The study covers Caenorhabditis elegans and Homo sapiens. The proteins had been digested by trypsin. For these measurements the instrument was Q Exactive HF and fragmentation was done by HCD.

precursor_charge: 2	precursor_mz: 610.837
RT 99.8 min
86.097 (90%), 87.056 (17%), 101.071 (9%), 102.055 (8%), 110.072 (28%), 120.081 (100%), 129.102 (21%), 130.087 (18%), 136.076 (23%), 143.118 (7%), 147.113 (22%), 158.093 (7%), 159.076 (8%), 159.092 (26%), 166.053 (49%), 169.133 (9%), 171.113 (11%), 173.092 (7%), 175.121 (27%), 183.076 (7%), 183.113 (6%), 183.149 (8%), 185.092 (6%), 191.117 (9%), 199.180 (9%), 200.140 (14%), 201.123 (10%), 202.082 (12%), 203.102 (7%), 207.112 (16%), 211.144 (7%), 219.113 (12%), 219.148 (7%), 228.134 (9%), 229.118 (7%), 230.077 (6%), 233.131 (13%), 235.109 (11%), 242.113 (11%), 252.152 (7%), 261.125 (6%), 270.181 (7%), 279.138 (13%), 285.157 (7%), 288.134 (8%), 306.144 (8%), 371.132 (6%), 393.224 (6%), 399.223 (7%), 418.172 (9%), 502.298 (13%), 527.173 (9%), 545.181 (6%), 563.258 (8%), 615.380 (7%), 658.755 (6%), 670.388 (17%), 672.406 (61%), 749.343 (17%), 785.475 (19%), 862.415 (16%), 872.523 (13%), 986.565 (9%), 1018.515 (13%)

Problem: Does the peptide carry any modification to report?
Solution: None to report.

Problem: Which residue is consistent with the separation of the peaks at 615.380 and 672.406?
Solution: That is a gap of 57.026, so it matches glycine (G) (residue mass 57.021).

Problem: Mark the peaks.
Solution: 175.121 (y1+); 502.298 (y4+); 615.380 (y5+); 672.406 (y6+); 872.523 (y8+); 986.565 (y9+); 235.109 (b2+); 158.093 (y1-NH3+); 418.172 (b4-H2O+); 207.112 (a2+); 270.181 (int. GLV); 86.097 (imm L/I); 87.056 (imm N); 102.055 (imm E); 120.081 (imm F)

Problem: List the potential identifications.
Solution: {"FSNSIGLVVER": 0.99}

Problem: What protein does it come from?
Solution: 3-hydroxyanthranilate 3,4-dioxygenase (haao-1, Q19341, Caenorhabditis elegans), residues 98 to 108.